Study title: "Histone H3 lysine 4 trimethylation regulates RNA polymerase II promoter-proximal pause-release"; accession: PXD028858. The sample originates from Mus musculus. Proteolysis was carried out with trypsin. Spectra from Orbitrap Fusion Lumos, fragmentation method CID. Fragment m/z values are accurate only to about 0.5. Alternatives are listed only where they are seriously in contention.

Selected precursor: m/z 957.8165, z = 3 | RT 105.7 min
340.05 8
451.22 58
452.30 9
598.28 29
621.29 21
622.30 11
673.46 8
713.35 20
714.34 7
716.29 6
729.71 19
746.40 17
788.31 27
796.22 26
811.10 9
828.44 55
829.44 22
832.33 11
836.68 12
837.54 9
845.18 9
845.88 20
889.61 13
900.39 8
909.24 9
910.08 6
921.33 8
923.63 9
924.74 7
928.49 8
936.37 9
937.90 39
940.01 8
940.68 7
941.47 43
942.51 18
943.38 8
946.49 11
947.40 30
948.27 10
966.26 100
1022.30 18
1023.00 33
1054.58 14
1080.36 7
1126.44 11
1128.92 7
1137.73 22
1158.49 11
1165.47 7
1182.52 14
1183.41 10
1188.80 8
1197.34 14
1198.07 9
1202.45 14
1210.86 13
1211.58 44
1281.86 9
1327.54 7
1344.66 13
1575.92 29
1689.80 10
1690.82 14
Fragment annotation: 451.22 -> y1, 598.28 -> y2, 713.35 -> y3, 828.44 -> y4, 941.47 -> y5, 1054.58 -> y6, 1182.52 -> y7, 1126.44 -> y17 2+, 621.29 -> b3, 832.33 -> b5, 947.40 -> b6, 1158.49 -> b8, 1344.66 -> b10, 746.40 -> b11 2+, 796.22 -> b12 2+, 1689.80 -> b13, 845.88 -> b13 2+, 909.24 -> b14 2+, 966.26 -> b15 2+, 1023.00 -> b16 2+, 1080.36 -> b17 2+, 1137.73 -> b18 2+, 1165.47 -> y7-NH3, 1327.54 -> b10-NH3, 900.39 -> b14-H2O 2+, 452.30 -> y1 13C, 622.30 -> b3 13C, 714.34 -> y3 13C, 829.44 -> y4 13C, 942.51 -> y5 13C, 948.27 -> b6 13C, 1183.41 -> y7 13C
Peptide matches:
1. [TMTpro]-NSDPNDPNGEM[Oxidation]VVQLLDDFK[TMTpro] (0.99)
Mods: a TMTpro tag on the N-terminus, oxidation on M11 and a TMTpro tag on K20; Molecular formula: C111[13C]14H197N27[15N]4O43S; Calculated monoisotopic mass: 2870.4253 Da; Intensity explained: 62%; Bonds covered: 14 of 19; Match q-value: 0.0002; Order not shown by the fragments: N1-D3, P4-N5, P7-N8, G9-E10